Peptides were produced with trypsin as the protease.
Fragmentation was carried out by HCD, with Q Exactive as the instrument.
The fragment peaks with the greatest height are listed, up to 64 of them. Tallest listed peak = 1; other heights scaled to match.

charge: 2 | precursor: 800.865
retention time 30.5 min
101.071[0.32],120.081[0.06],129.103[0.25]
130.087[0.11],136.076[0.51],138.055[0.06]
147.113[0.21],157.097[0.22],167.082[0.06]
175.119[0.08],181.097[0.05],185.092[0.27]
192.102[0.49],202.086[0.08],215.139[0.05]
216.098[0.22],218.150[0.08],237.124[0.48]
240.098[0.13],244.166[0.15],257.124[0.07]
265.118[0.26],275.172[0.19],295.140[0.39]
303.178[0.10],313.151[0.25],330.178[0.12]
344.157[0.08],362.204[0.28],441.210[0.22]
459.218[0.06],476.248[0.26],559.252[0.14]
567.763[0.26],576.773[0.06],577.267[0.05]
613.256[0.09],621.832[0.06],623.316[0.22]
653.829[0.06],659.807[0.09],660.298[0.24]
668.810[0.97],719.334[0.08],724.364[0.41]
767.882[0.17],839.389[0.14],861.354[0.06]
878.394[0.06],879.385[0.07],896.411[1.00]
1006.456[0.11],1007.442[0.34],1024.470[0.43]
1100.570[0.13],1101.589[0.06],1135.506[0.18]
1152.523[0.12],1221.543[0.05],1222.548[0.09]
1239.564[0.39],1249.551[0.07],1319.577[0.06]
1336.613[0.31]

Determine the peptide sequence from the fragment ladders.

The precursor has m/z 800.865 and charge 2+, which gives a neutral mass of 1599.715 Da.

y series (read from the C-terminus; start 19.018, water plus a proton):
y1 147.113: +128.095 = K
y2 218.150: +71.037 = A
y3 275.172: +57.022 = G
y4 362.204: +87.032 = S
y5 476.248: +114.044 = N
y6 623.316: +147.068 = F
y7 724.364: +101.048 = T
y8 839.389: +115.025 = D
y9 896.411: +57.022 = G
y10 1024.470: +128.059 = Q
y11 1152.523: +128.053 = Q
y12 1239.564: +87.041 = S
y13 1336.613: +97.049 = P
What is left from the last y ion to MH+: 264.11 = a gap (could be T + Y, in either order)

b series, N-terminal residue first, counted from a proton (1.007):
b2 265.118: +264.111 = a gap (could be T + Y, in either order)
b ion 577.267: +312.149 = unidentified residues

These steps get as far as (264.111 Da)PSQQGDTFNSGAK, leaving the gaps open.

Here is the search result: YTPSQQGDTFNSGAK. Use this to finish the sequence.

Gap 264.111 -> YT (264.111)
The whole peptide comes to 1599.717 Da, against 1599.715 measured.

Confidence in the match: very strong
Peak identities: 147.113 -> y1; 218.150 -> y2; 275.172 -> y3; 362.204 -> y4; 476.248 -> y5; 623.316 -> y6; 724.364 -> y7; 839.389 -> y8; 896.411 -> y9; 1024.470 -> y10; 1152.523 -> y11; 576.773 -> y11^2; 1239.564 -> y12; 1336.613 -> y13; 668.810 -> y13^2; 719.334 -> y14^2; 265.118 -> b2; 577.267 -> b5; 129.103 -> y1-18; 130.087 -> y1-17; 459.218 -> y5-17; 878.394 -> y9-18; 879.385 -> y9-17; 1006.456 -> y10-18; 1007.442 -> y10-17; 1135.506 -> y11-17; 567.763 -> y11-18^2; 1221.543 -> y12-18; 1319.577 -> y13-17; 659.807 -> y13-18^2; 660.298 -> y13-17^2; 344.157 -> b3-18; 559.252 -> b5-18; 237.124 -> a2; 157.097 -> internal PS-28; 167.082 -> internal PS-18; 185.092 -> internal PS; 216.098 -> internal SQ; 257.124 -> internal QQ; 295.140 -> internal PSQ-18; 313.151 -> internal PSQ; 441.210 -> internal PSQQ; 613.256 -> internal PSQQGD; 101.071 -> imm(Q); 120.081 -> imm(F); 136.076 -> imm(Y)